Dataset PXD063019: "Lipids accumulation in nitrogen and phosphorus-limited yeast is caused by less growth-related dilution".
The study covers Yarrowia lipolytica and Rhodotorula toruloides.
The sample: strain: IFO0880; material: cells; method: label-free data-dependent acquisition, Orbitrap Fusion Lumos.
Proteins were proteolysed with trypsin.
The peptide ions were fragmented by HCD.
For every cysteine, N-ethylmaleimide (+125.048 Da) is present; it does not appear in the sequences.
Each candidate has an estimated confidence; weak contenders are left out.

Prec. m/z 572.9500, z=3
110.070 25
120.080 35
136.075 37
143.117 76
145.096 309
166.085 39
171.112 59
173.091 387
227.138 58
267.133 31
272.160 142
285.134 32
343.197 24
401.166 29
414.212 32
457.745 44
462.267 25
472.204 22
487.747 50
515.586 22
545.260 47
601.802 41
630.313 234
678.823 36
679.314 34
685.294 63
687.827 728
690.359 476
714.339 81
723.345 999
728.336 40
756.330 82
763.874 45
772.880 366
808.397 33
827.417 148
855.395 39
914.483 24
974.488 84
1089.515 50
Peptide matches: {"TAVAN[Deamidated]GLDFHPMTVSR": "99%"}
PTMs: deamidation on N5 | Elemental formula: C74H117N21O24S | Calculated mass: 1715.8301 Da | Mass error: -1.1 ppm | Intensity explained: 91% | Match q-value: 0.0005 | Measured neutral mass: 1715.828 Da
Ion assignments: [(723.345, "y13(2+)"), (687.827, "y12(2+)"), (690.359, "y6"), (173.091, "b2"), (772.880, "y14(2+)"), (145.096, "a2"), (630.313, "y11(2+)"), (827.417, "y7"), (272.160, "b3"), (974.488, "y8"), (714.339, "y13-H2O(2+)"), (143.117, "int AV-CO"), (171.112, "int AV"), (487.747, "y8(2+)"), (1089.515, "y9"), (545.260, "y9(2+)"), (763.874, "y14-H2O(2+)"), (601.802, "y10(2+)"), (678.823, "b13(2+)"), (120.080, "immonium F"), (679.314, "y12-NH3(2+)"), (808.397, "y15(2+)"), (414.212, "y7(2+)"), (285.134, "int FH"), (401.166, "int N[Deamidated]GLD"), (110.070, "immonium H"), (462.267, "y4"), (343.197, "b4"), (515.586, "y14(3+)")]